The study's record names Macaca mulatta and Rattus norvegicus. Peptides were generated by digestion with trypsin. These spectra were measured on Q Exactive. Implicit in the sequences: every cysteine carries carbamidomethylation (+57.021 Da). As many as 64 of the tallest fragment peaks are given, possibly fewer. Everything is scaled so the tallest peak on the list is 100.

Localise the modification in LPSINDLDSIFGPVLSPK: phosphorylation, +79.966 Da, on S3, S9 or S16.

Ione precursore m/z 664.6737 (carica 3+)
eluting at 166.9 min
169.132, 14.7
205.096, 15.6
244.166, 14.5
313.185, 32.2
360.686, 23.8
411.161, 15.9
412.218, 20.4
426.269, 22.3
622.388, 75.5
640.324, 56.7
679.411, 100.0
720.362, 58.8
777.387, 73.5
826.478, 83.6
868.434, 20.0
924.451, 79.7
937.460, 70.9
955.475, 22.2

The modification is placed on S16, which gives LPSINDLDSIFGPVLS(+79.97)PK. Evidence: y6 at 720.362, y7 at 777.387 and y8 at 924.451. Fits S16. Does not fit S9. y6 at 720.362, y7 at 777.387 and y8 at 924.451: consistent with S16, not with S3.

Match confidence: 0.99
Peaks accounted for: 679.411 [y7-H3PO4], 826.478 [y8-H3PO4], 924.451 [y8], 622.388 [y6-H3PO4], 777.387 [y7], 937.460 [b9-H2O], 720.362 [y6], 640.324 [b6], 313.185 [y3-H3PO4], 360.686 [y6++], 426.269 [y4-H3PO4], 955.475 [b9], 412.218 [int PSIN], 868.434 [b8], 411.161 [y3], 205.096 [int FG], 244.166 [y2]